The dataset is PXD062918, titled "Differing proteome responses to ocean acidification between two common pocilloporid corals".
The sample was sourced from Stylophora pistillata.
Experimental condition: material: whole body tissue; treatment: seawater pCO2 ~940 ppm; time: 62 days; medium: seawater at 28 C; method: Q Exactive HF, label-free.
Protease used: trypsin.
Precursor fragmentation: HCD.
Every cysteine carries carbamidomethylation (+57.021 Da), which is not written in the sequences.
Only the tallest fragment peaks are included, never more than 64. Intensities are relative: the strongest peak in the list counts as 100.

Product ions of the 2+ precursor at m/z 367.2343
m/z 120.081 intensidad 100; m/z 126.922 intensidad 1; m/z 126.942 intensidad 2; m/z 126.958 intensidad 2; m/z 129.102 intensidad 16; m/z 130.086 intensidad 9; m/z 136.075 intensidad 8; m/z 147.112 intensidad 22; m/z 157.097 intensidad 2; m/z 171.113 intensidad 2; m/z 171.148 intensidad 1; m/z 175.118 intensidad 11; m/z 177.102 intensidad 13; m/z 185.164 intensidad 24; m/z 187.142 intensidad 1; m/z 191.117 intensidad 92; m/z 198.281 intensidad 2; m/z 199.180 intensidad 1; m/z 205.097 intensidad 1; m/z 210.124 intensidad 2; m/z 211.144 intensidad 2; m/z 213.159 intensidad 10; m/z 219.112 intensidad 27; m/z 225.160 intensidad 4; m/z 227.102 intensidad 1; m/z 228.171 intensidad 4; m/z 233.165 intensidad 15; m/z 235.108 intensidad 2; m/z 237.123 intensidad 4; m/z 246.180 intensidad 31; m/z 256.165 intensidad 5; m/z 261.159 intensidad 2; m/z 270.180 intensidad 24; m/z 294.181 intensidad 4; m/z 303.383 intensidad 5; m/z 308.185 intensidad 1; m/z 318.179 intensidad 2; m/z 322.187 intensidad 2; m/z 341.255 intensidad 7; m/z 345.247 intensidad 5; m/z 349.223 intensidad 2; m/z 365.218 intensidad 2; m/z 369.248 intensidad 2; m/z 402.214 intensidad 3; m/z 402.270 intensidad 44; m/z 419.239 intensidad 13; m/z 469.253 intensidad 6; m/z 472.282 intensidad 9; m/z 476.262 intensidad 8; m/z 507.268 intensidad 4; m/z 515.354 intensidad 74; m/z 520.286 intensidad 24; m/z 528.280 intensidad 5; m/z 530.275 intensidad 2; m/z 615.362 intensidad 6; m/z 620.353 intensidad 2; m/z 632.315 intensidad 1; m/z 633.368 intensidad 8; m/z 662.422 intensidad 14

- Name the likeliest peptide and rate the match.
  AFIGVVK
Match probability: 0.99

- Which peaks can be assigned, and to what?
  120.081 immonium F
129.102 y(1)-H2O
130.086 y(1)-NH3
147.112 y(1)
157.097 int. GV
171.113 int. IG
191.117 a(2)
219.112 b(2)
228.171 y(2)-H2O
233.165 int. FI-CO
246.180 y(2)
256.165 int. GVV
261.159 int. FI
270.180 int. IGV
318.179 int. FIG
345.247 y(3)
369.248 int. IGVV
402.270 y(4)
515.354 y(5)
662.422 y(6)

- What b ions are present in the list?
  b2.

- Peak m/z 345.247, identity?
  m/z 345.247 = y(3); the last 3 residues (VVK), charge 1+.

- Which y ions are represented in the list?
  y1, y2, y3, y4, y5 and y6.

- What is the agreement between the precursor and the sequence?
  The computed m/z is 367.2340; the error is therefore +0.9 ppm.